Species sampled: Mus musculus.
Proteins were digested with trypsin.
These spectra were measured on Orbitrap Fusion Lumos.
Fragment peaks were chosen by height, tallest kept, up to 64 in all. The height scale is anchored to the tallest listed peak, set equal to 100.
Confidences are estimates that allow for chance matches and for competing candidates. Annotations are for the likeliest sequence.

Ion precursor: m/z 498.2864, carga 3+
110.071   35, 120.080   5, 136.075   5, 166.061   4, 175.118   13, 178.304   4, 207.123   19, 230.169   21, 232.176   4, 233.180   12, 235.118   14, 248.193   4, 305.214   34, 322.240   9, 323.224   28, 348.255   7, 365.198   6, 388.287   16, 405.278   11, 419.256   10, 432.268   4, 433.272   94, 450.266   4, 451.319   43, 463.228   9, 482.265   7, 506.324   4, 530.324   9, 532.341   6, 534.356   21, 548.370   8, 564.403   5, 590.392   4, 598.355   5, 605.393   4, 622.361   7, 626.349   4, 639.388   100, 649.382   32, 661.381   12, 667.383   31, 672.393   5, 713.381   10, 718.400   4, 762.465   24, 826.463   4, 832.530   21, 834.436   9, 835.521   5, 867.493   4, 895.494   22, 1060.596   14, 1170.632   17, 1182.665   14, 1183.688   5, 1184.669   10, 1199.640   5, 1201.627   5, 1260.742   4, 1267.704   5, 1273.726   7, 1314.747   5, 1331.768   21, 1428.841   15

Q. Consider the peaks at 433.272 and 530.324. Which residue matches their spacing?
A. Gap of 97.052 observed, consistent with residue mass 97.053 for proline (P).

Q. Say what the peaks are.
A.
- 451.319: y1
- 598.355: y2
- 713.381: y3
- 826.463: y4
- 482.265: y5++
- 433.272: b1
- 530.324: b2
- 667.383: b3
- 895.494: b5
- 534.356: y2-CH4SO
- 649.382: y3-CH4SO
- 762.465: y4-CH4SO
- 450.266: y5-CH4SO++
- 405.278: a1
- 639.388: a3
- 867.493: a5
- 207.123: int(PH-CO)
- 235.118: int(PH)
- 463.228: int(PHLD)
- 110.071: immonium H
- 305.214: cleaved tag

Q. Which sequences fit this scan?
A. [+304.2071]-QPHLDM[+15.9949]K[+304.2071]
P(correct): 99%

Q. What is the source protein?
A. Peptidyl-prolyl cis-trans isomerase-like 3 (Ppil3, Q9D6L8), residues 108 to 114.

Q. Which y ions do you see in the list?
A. y1, y2, y3, y4 and y5.

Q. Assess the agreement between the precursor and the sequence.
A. With a calculated m/z of 498.2861, the error comes to +0.6 ppm.